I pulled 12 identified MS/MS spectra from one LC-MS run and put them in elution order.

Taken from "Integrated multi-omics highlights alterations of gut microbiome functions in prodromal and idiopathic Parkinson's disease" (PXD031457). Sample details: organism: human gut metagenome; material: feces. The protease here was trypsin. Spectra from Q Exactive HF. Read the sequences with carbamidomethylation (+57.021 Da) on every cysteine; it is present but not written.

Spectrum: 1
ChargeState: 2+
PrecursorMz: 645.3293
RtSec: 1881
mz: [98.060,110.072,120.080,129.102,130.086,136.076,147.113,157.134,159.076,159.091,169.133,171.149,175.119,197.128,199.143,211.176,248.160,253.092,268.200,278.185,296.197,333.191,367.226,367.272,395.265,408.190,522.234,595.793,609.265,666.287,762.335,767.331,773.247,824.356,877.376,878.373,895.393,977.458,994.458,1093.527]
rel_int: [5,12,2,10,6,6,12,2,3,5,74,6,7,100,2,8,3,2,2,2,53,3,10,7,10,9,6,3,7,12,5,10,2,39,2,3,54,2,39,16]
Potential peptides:
1. VPVVAGTGSNCTK	confident, 99%
Modified residues: only the fixed ones; Precursor mass error: -0.4 ppm; Bond coverage: 12 of 12; Precursor neutral mass: 1288.644 Da
Ions assigned:
- y(1), 147.113
- y(2), 248.160
- y(3), 408.190
- y(4), 522.234
- y(5), 609.265
- y(6), 666.287
- y(7), 767.331
- y(8), 824.356
- y(9), 895.393
- y(10), 994.458
- y(11), 1093.527
- y(12)^2, 595.793
- b(2), 197.128
- b(3), 296.197
- b(4), 395.265
- y(1)-H2O, 129.102
- y(1)-NH3, 130.086
- y(9)-H2O, 877.376
- y(9)-NH3, 878.373
- b(3)-H2O, 278.185
- a(2), 169.133
- a(3), 268.200
- a(4), 367.272
- internal GT, 159.076
- internal VV-CO, 171.149
- internal VV, 199.143

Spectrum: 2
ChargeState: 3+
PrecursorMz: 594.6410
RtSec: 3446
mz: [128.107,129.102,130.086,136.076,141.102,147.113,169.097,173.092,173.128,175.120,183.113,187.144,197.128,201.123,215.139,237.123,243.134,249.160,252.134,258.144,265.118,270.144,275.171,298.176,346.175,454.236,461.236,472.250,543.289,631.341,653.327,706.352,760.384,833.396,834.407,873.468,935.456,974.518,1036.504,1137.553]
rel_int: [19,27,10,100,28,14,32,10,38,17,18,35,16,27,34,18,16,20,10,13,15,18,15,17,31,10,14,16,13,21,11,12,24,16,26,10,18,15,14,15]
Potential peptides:
1. VTYLPATTTGAYAHTSK	confident, 99%
Modified residues: none; Precursor mass error: +0.9 ppm; Bond coverage: 10 of 16; Precursor neutral mass: 1780.901 Da
Ions assigned:
- y(1), 147.113
- y(4), 472.250
- y(5), 543.289
- y(6), 706.352
- y(8), 834.407
- y(9), 935.456
- y(10), 1036.504
- y(11), 1137.553
- y(13)^2, 653.327
- b(2), 201.123
- y(1)-H2O, 129.102
- y(1)-NH3, 130.086
- y(4)-H2O, 454.236
- b(2)-H2O, 183.113
- b(3)-H2O, 346.175
- a(2), 173.128
- internal PA-CO, 141.102
- internal PA, 169.097
- internal AT, 173.092
- internal TY-CO, 237.123
- internal PAT-H2O, 252.134
- internal TY, 265.118
- internal PAT, 270.144
- immonium Y, 136.076

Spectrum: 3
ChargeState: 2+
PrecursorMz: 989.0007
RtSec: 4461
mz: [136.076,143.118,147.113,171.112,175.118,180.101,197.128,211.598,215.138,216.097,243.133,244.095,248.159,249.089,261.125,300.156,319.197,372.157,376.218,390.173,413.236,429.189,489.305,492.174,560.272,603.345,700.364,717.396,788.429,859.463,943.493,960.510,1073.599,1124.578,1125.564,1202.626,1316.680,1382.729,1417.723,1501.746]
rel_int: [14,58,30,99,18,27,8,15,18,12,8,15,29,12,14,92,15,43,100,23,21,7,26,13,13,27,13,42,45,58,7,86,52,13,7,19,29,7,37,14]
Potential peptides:
1. AVELM(ox)TNELTAANNIGATK	confident, 99%
Modified residues: oxidation on M5; Precursor mass error: -0.8 ppm; Bond coverage: 17 of 18; Precursor neutral mass: 1975.987 Da
Ions assigned:
- y(1), 147.113
- y(2), 248.159
- y(3), 319.197
- y(4), 376.218
- y(5), 489.305
- y(6), 603.345
- y(7), 717.396
- y(8), 788.429
- y(9), 859.463
- y(10), 960.510
- y(11), 1073.599
- y(12), 1202.626
- y(13), 1316.680
- y(14), 1417.723
- b(2), 171.112
- b(3), 300.156
- b(4), 413.236
- b(5), 560.272
- y(7)-NH3, 700.364
- y(10)-NH3, 943.493
- a(2), 143.118
- internal LT-H2O, 197.128
- internal LT, 215.138
- internal TN, 216.097
- internal EL, 243.133
- internal NE, 244.095
- internal M(ox)T, 249.089
- internal LM(ox), 261.125
- internal M(ox)TNE, 492.174

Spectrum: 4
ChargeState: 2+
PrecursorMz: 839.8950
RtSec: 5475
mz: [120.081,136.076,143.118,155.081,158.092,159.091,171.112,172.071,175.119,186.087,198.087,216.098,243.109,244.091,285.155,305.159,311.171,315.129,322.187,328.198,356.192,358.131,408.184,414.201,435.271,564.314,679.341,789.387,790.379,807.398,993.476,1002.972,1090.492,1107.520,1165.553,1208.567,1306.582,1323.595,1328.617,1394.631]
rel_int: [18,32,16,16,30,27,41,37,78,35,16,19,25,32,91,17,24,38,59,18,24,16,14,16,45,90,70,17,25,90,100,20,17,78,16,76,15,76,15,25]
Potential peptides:
1. LGNADTNWQDEIFR	confident, 99%
Modified residues: none; Precursor mass error: +0.4 ppm; Bond coverage: 12 of 13; Precursor neutral mass: 1677.775 Da
Ions assigned:
- y(1), 175.119
- y(2), 322.187
- y(3), 435.271
- y(4), 564.314
- y(5), 679.341
- y(6), 807.398
- y(7), 993.476
- y(8), 1107.520
- y(9), 1208.567
- y(10), 1323.595
- y(11), 1394.631
- b(2), 171.112
- b(3), 285.155
- b(4), 356.192
- y(1)-NH3, 158.092
- y(2)-NH3, 305.159
- y(6)-H2O, 789.387
- y(6)-NH3, 790.379
- y(8)-NH3, 1090.492
- a(2), 143.118
- a(4), 328.198
- internal GN, 172.071
- internal NA, 186.087
- internal TN-H2O, 198.087
- internal TN, 216.098
- internal GNA, 243.109
- internal QD, 244.091
- immonium F, 120.081
- immonium W, 159.091

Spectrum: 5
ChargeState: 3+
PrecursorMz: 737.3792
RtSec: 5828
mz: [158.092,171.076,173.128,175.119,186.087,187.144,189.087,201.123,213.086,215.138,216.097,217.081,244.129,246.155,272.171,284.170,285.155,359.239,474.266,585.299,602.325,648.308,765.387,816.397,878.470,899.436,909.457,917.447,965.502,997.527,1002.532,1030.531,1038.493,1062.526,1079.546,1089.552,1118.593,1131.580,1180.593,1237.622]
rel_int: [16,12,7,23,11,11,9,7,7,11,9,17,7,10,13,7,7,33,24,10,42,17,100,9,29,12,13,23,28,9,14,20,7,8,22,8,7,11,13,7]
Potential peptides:
1. TDFQRPATLTNSLYQDLAR	confident, 99%
Modified residues: none; Precursor mass error: +1.4 ppm; Bond coverage: 14 of 18; Precursor neutral mass: 2209.116 Da
Ions assigned:
- y(1), 175.119
- y(2), 246.155
- y(3), 359.239
- y(4), 474.266
- y(5), 602.325
- y(6), 765.387
- y(7), 878.470
- y(8), 965.502
- y(9), 1079.546
- y(10), 1180.593
- y(17)^2, 997.527
- b(2), 217.081
- b(5), 648.308
- b(7), 816.397
- b(8), 917.447
- b(9), 1030.531
- b(10), 1131.580
- y(1)-NH3, 158.092
- y(5)-NH3, 585.299
- y(9)-NH3, 1062.526
- b(8)-H2O, 899.436
- a(2), 189.087
- a(9), 1002.532
- internal SL-CO, 173.128
- internal TL-CO, 187.144
- internal SL, 201.123
- internal TL, 215.138
- internal TN, 216.097

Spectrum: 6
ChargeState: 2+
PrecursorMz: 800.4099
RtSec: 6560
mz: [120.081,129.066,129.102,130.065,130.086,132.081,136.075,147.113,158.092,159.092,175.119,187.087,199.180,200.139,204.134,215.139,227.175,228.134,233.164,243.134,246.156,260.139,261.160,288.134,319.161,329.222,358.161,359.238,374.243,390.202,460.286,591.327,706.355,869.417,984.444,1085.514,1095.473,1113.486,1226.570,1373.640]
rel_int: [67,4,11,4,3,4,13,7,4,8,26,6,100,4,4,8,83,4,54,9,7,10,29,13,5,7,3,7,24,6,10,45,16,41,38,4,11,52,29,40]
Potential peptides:
1. IIFLEDYDMTLAR	confident, 99%
Modified residues: none; Precursor mass error: +2.4 ppm; Bond coverage: 11 of 12; Precursor neutral mass: 1598.805 Da
Ions assigned:
- y(1), 175.119
- y(2), 246.156
- y(3), 359.238
- y(4), 460.286
- y(5), 591.327
- y(6), 706.355
- y(7), 869.417
- y(8), 984.444
- y(9), 1113.486
- y(10), 1226.570
- y(11), 1373.640
- b(2), 227.175
- b(3), 374.243
- y(1)-NH3, 158.092
- y(9)-H2O, 1095.473
- a(2), 199.180
- internal TL, 215.139
- internal IF-CO, 233.164
- internal LE, 243.134
- internal IF, 261.160
- internal LED, 358.161
- internal FLE, 390.202
- immonium F, 120.081
- immonium Y, 136.075

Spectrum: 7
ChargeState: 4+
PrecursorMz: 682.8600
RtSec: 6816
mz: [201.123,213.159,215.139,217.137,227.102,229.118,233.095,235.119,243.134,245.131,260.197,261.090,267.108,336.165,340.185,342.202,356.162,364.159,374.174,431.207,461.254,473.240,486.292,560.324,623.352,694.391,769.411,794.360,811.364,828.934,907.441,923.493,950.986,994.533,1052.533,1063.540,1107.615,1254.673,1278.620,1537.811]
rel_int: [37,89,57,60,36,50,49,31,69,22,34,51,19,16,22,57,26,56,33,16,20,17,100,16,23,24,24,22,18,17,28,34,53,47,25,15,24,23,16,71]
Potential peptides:
1. IVEMIEIPEHPWFIATQAHPELK	confident, 99%
Modified residues: none; Precursor mass error: +0.5 ppm; Bond coverage: 13 of 22; Precursor neutral mass: 2727.411 Da
Ions assigned:
- y(2), 260.197
- y(4), 486.292
- y(5), 623.352
- y(6), 694.391
- y(8), 923.493
- y(9), 994.533
- y(10), 1107.615
- y(11), 1254.673
- y(13), 1537.811
- y(13)^2, 769.411
- y(16)^2, 950.986
- b(2), 213.159
- b(3), 342.202
- b(4), 473.240
- y(14)-H2O^2, 828.934
- y(18)-NH3^2, 1063.540
- internal VE-CO, 201.123
- internal IE-CO, 215.139
- internal MI-CO, 217.137
- internal PE, 227.102
- internal VE, 229.118
- internal EM-CO, 233.095
- internal HP, 235.119
- internal IE, 243.134
- internal MI, 245.131
- internal EM, 261.090
- internal EH, 267.108
- internal EIP, 340.185
- internal EMI-H2O, 356.162
- internal PEH, 364.159
- internal EMI, 374.174
- internal PWF, 431.207
- internal PEHPWF, 794.360

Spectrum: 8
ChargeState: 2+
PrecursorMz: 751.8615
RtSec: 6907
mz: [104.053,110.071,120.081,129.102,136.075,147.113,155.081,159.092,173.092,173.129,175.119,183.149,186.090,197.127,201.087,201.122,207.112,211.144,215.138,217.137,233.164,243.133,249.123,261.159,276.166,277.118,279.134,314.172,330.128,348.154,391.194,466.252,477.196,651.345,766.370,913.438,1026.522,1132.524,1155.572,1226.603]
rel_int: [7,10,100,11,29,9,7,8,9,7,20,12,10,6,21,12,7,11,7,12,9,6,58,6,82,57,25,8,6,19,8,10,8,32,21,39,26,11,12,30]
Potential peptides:
1. FEAELFDFIDTR	confident, 99%
Modified residues: none; Precursor mass error: -0.3 ppm; Bond coverage: 9 of 11; Precursor neutral mass: 1501.708 Da
Ions assigned:
- y(1), 175.119
- y(2), 276.166
- y(3), 391.194
- y(5), 651.345
- y(6), 766.370
- y(7), 913.438
- y(8), 1026.522
- y(9), 1155.572
- y(10), 1226.603
- b(2), 277.118
- b(3), 348.154
- b(4), 477.196
- a(2), 249.123
- internal EA-CO, 173.092
- internal EA, 201.087
- internal EL-CO, 215.138
- internal LF-CO, 233.164
- internal EL, 243.133
- internal LF, 261.159
- internal AEL, 314.172
- internal EAE, 330.128
- immonium F, 120.081

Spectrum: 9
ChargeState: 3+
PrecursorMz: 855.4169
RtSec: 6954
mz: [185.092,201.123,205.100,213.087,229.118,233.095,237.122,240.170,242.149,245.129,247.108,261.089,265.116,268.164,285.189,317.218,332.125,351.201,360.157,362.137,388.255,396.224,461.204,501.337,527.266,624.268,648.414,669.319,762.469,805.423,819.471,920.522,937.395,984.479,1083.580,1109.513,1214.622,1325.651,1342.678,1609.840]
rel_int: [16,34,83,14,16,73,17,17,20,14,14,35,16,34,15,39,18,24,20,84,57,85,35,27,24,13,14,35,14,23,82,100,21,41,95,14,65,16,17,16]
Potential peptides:
1. TMEVYTTEPGLQMYTGNFLAGIK	confident, 99%
Modified residues: none; Precursor mass error: -1.9 ppm; Bond coverage: 13 of 22; Precursor neutral mass: 2563.229 Da
Ions assigned:
- y(3), 317.218
- y(4), 388.255
- y(5), 501.337
- y(8), 819.471
- y(9), 920.522
- y(10), 1083.580
- y(11), 1214.622
- y(12), 1342.678
- y(15), 1609.840
- y(15)^2, 805.423
- b(2), 233.095
- b(3), 362.137
- b(4), 461.204
- b(5), 624.268
- y(12)-NH3, 1325.651
- b(8)-H2O, 937.395
- a(2), 205.100
- internal EV-CO, 201.123
- internal EV, 229.118
- internal YT-CO, 237.122
- internal LQ, 242.149
- internal YT-H2O, 247.108
- internal ME, 261.089
- internal YT, 265.116
- internal PGL, 268.164
- internal MEV, 360.157
- internal PGLQ, 396.224
- internal PGLQM, 527.266

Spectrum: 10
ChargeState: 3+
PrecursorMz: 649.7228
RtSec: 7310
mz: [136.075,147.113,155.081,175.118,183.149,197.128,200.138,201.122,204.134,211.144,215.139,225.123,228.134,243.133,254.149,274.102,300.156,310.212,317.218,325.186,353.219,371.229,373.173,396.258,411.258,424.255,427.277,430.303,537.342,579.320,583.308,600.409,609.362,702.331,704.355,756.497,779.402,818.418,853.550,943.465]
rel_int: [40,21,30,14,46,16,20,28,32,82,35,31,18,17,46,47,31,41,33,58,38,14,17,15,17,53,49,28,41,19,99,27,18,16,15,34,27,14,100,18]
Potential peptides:
1. ELGVPLVTGDIPGVAVILGK	confident, 99%
Modified residues: none; Precursor mass error: +0.7 ppm; Bond coverage: 10 of 19; Precursor neutral mass: 1946.147 Da
Ions assigned:
- y(1), 147.113
- y(2), 204.134
- y(3), 317.218
- y(4), 430.303
- y(6), 600.409
- y(8), 756.497
- y(9), 853.550
- y(9)^2, 427.277
- b(2), 243.133
- b(3), 300.156
- b(6), 609.362
- b(2)-H2O, 225.123
- a(2), 215.139
- internal GVA, 228.134
- internal GVP, 254.149
- internal TGD, 274.102
- internal VPL, 310.212
- internal PGVA, 325.186
- internal LVTG, 371.229
- internal VTGD, 373.173
- internal PLVT, 411.258
- internal PGVAV, 424.255
- internal PGVAVI, 537.342
- internal PLVTGD, 583.308

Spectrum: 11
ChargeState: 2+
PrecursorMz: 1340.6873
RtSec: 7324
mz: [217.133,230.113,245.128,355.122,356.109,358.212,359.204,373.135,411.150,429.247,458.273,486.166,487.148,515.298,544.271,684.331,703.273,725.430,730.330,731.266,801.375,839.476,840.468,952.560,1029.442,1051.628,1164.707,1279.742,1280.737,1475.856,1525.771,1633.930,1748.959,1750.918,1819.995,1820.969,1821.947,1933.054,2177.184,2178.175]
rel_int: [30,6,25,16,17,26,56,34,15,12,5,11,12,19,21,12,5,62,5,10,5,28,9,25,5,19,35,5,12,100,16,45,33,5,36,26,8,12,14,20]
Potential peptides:
1. QEDMPFLADGTPVDIVLNPLGVPSR	confident, 99%
Modified residues: none; Precursor mass error: +0.8 ppm; Bond coverage: 16 of 24; Precursor neutral mass: 2679.360 Da
Ions assigned:
- y(3), 359.204
- y(4), 458.273
- y(5), 515.298
- y(7), 725.430
- y(8), 839.476
- y(9), 952.560
- y(10), 1051.628
- y(11), 1164.707
- y(12), 1279.742
- y(14), 1475.856
- y(16), 1633.930
- y(17), 1748.959
- y(18), 1819.995
- y(19), 1933.054
- y(21), 2177.184
- b(3), 373.135
- y(2)-NH3, 245.128
- b(3)-H2O, 355.122
- b(3)-NH3, 356.109
- b(4)-H2O, 486.166
- b(4)-NH3, 487.148
- b(6)-NH3, 731.266
- b(9)-H2O, 1029.442
- a(2), 230.113
- internal PFL, 358.212
- y(21) iso1, 2178.175

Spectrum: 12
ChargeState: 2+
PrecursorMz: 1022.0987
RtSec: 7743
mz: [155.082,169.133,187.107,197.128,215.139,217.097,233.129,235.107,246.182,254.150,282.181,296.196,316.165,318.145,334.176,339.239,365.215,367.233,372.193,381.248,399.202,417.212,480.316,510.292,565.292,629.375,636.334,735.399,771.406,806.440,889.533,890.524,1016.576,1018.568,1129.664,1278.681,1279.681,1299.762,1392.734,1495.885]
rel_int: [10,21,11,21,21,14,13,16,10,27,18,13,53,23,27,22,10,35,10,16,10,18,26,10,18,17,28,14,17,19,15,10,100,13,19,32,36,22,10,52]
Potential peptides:
1. FSVLTPVGLLPIAVAGFDVK	confident, 99%
Modified residues: none; Precursor mass error: +0.6 ppm; Bond coverage: 11 of 19; Precursor neutral mass: 2042.183 Da
Ions assigned:
- y(2), 246.182
- y(5), 565.292
- y(6), 636.334
- y(7), 735.399
- y(8), 806.440
- y(10), 1016.576
- y(11), 1129.664
- y(13), 1299.762
- y(15), 1495.885
- b(2), 235.107
- b(3), 334.176
- b(2)-H2O, 217.097
- b(3)-H2O, 316.165
- internal PV-CO, 169.133
- internal SV, 187.107
- internal PV, 197.128
- internal LT, 215.139
- internal PVG, 254.150
- internal PIA, 282.181
- internal PVGL, 367.233
- internal GLLP, 381.248
- internal PVGLL, 480.316